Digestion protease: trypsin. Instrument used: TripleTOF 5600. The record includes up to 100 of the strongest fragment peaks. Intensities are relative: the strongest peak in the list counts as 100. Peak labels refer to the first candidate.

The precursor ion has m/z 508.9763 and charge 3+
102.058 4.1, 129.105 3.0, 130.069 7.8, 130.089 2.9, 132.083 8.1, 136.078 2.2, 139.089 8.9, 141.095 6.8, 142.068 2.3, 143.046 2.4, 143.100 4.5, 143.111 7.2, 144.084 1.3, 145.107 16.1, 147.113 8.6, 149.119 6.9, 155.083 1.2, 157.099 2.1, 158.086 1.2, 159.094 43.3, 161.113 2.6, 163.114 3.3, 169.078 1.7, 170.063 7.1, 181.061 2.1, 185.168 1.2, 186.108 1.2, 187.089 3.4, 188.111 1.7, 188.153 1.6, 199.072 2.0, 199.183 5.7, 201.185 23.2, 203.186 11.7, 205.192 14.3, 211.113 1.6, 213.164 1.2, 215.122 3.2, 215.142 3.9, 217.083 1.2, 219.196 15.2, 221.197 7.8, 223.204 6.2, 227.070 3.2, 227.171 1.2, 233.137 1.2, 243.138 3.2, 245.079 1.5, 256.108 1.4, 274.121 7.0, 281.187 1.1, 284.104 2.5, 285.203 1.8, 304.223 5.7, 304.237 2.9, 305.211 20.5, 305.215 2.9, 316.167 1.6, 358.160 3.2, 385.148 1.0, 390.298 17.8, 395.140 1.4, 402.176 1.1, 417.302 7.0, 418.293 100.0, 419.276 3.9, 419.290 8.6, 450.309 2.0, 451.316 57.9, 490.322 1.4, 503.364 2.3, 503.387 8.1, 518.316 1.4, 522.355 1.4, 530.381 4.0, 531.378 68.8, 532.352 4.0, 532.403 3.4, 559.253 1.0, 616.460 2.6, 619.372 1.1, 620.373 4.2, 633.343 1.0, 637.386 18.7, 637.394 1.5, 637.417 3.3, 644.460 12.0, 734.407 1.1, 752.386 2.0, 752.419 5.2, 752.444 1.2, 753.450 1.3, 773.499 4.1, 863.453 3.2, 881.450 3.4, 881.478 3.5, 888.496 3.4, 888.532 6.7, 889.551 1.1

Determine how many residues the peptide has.
7 amino acid residues.

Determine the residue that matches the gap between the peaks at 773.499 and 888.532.
The spacing comes out at 115.033. That corresponds to aspartate (D), residue mass 115.027.

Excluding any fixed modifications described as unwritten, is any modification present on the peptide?
Reportable modification: yes; an iTRAQ 8-plex tag on the N-terminus and an iTRAQ 8-plex tag on K7.

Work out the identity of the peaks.
- y1 +K(itraq8), 451.32
- y2 +W, 637.39
- y3 +D, 752.42
- b1 +(itraq8)-I, 418.29
- b2 +L, 531.38
- b3 +I, 644.46
- b4 +E, 773.50
- b5 +D, 888.53
- y2-NH3, 620.37
- y3-H2O, 734.41
- y4-H2O, 863.45
- a1, 390.30
- a2, 503.39
- a3, 616.46
- int IED, 358.16
- immonium W, 159.09
- intact tag, 305.21

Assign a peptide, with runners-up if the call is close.
#1 (itraq8)-ILIEDWK(itraq8) (99%)

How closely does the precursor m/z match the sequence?
The theoretical value, m/z 508.9797, yields a relative error of -6.7 ppm.

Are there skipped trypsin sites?
None were missed.

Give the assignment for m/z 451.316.
m/z 451.316 is y1: the last residue (K), charge 1+.